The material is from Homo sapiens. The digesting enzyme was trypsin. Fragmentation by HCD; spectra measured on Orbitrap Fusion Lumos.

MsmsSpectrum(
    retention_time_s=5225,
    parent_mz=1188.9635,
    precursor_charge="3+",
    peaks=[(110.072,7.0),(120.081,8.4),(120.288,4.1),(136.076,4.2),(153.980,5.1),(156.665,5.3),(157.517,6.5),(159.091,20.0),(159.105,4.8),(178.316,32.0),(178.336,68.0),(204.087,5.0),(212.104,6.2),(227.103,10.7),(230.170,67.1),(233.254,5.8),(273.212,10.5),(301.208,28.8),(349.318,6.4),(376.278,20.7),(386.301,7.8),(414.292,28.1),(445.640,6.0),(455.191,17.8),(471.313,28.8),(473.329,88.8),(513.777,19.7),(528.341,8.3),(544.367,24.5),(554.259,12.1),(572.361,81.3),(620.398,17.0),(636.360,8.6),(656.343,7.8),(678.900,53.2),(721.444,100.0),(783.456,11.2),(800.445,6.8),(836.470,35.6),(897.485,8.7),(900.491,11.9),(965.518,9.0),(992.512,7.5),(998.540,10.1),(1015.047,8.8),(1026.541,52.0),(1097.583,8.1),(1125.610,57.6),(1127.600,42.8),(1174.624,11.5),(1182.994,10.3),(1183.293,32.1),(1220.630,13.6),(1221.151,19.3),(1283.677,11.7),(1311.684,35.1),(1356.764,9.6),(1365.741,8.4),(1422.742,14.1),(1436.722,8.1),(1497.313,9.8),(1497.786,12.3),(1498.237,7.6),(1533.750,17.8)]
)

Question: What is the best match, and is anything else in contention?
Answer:
- (tmt)-ALGTPNNEVWPEVESLQDYK(tmt)N(deam)TFPK(tmt): 0.99

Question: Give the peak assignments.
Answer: y4 721.444; y2 473.329; b4 572.361; tag ion 230.170; b9 1125.610; y7²⁺ 678.900; b8 1026.541; y15²⁺ 1127.600; y5 836.470; b10 1311.684; precursor-NH3³⁺ 1183.293; b1 301.208; b3 471.313; b2 414.292; a4 544.367; y1 376.278; immonium W 159.091; internal-PNNE 455.191; y3 620.398; internal-PNNEV 554.259; y11²⁺ 900.491; b6 783.456; internal-PE 227.103; a1 273.212; immonium F 120.081; a2 386.301; y9²⁺ 800.445; internal-PN 212.104; immonium Y 136.076

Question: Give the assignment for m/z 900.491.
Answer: At m/z 900.491: y11²⁺, corresponding to the last 11 residues (SLQDYKNTFPK), charge 2+.

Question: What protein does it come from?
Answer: Cyclin-dependent kinase 1 (CDK1, P06493), residues 219 to 243.

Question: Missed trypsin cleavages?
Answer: 1: after K20.